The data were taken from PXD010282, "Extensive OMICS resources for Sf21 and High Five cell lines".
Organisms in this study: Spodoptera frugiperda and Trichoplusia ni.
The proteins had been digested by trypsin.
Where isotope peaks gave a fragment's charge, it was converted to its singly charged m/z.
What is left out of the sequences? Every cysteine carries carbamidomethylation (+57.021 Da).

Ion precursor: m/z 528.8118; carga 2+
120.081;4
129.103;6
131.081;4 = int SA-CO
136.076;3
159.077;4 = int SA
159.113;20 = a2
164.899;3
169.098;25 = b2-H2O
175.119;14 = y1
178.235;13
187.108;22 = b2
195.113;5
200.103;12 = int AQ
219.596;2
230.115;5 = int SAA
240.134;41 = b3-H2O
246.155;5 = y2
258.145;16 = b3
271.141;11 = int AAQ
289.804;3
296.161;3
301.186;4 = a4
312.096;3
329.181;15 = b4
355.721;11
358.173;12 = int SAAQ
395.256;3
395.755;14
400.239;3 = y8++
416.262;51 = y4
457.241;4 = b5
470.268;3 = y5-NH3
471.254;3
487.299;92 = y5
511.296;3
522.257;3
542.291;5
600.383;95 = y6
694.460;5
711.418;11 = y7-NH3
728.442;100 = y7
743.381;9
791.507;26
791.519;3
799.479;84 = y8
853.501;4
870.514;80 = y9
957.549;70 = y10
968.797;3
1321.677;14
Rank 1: VSAAQLAGIAR (0.99)
Formula: C45H81N15O14; Theoretical neutral mass: 1055.6087 Da; Bonds covered: 9 of 10; Observed mass: 1055.609 Da; Order not fixed by the main ion series: G8-I9